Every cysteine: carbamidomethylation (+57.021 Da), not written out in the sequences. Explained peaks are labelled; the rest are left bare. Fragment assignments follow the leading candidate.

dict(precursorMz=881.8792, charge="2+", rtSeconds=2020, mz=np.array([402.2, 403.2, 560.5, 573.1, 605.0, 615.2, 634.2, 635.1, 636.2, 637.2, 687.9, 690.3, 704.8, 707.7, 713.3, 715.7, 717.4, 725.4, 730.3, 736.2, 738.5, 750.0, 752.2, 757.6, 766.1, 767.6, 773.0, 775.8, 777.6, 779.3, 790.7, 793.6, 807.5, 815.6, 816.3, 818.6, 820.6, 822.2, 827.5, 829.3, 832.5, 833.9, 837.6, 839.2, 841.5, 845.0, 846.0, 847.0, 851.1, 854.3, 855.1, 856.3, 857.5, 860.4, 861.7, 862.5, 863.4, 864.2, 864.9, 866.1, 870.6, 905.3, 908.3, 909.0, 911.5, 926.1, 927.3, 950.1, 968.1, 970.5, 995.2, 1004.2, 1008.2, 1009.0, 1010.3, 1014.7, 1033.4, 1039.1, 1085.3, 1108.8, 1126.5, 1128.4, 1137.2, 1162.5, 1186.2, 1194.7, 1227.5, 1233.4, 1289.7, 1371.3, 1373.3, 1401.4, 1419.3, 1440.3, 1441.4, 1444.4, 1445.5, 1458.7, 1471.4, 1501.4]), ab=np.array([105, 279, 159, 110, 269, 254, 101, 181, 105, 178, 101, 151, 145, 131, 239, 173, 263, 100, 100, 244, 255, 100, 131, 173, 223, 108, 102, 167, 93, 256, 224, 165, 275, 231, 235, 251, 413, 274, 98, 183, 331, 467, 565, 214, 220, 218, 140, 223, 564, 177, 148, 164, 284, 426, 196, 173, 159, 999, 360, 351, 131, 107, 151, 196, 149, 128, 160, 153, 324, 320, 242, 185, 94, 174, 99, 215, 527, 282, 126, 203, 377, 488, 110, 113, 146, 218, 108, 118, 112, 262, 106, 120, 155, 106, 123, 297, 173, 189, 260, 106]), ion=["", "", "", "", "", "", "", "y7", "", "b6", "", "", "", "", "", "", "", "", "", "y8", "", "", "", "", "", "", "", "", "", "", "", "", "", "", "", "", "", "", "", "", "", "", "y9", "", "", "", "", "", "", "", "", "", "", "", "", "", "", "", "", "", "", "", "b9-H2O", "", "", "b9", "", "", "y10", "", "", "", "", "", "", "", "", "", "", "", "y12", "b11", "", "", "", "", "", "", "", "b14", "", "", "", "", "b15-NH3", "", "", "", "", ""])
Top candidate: ADSAEYSAMTTGGQ(deam)SSAK [90%]
Mods: deamidation on Q14
Monoisotopic mass: 1761.7363 Da
Mass error: +4.3 ppm
Intensity explained: 14%
Order not fixed by the main ion series: A1-Y6, S7-A8, G12-Q14, S15-K18

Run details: Digestion: trypsin. Spectra were acquired by CID fragmentation. Low-resolution MS/MS; allow 0.5 m/z on fragment masses.